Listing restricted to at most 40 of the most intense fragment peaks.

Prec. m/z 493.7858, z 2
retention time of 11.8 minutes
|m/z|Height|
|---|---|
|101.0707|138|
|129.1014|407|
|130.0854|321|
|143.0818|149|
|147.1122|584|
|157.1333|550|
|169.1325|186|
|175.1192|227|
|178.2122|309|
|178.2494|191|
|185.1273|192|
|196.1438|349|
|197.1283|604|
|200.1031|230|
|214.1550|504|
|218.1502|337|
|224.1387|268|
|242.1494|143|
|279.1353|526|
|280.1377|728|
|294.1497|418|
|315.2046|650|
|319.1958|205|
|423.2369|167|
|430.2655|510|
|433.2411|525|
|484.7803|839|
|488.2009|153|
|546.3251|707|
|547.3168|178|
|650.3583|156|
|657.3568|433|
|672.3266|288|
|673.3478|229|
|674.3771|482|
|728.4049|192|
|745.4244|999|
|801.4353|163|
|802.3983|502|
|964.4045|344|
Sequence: QLAQINTAK
Chance of being right: 99%
Modifications: none | Chemical formula: C42H75N13O14 | Monoisotopic mass: 985.5556 Da | Precursor mass error: +1.4 ppm | Backbone bonds with an ion: 7 of 8 | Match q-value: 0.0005 | From protein: Uncharacterized protein (I4F81_000498, A0ACC3BIV8) | Location: 65-73 | Measured neutral mass: 985.557 Da
Identified fragments:
101.0707  a1+
129.1014  y1-H2O+
130.0854  y1-NH3+
147.1122  y1+
157.1333  internal LA-CO
185.1273  internal LA
200.1031  internal AQ
214.1550  a2+
218.1502  y2+
224.1387  b2-H2O+
242.1494  b2+
319.1958  y3+
423.2369  b4-H2O+
433.2411  y4+
484.7803  precursor-H2O++
546.3251  y5+
650.3583  b6-H2O+
657.3568  y6-NH3+
674.3771  y6+
728.4049  y7-NH3+
745.4244  y7+

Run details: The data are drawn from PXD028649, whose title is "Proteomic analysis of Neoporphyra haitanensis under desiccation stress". The sample derives from Pyropia haitanensis. Recorded for this sample: material: thalli; treatment: desiccation to 5% relative water content. The peptides result from digestion with trypsin. The fragmentation method was HCD, and the measurements were made on Orbitrap Fusion Lumos.